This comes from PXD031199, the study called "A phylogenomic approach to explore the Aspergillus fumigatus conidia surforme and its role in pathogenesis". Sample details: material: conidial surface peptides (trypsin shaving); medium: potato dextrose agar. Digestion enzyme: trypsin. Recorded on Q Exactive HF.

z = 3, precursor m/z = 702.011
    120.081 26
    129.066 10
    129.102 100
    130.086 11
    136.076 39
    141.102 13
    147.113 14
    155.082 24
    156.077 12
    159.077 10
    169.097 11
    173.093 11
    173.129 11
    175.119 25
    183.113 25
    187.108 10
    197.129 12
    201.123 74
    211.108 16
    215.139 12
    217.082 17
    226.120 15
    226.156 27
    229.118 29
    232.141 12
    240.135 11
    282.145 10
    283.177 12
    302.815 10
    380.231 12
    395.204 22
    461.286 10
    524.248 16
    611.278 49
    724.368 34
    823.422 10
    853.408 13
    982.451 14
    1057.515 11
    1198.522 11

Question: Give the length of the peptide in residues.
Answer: The peptide is 19 residues long.

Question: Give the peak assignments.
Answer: {"175.119": "y(1)", "232.141": "y(2)", "395.204": "y(3)", "524.248": "y(4)", "611.278": "y(5)", "724.368": "y(6)", "853.408": "y(7)", "982.451": "y(8)", "1198.522": "y(10)", "229.118": "b(2)", "211.108": "b(2)-H2O", "282.145": "b(3)-H2O", "201.123": "a(2)", "141.102": "int. AP-CO", "155.082": "int. PG", "169.097": "int. AP", "217.082": "int. TD", "226.120": "int. APG", "226.156": "int. PK", "283.177": "int. GPK", "380.231": "int. PGPK", "136.076": "immonium Y"}

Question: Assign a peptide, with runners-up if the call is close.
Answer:
  EVAPGPKVQTDEELSEYGR, very strong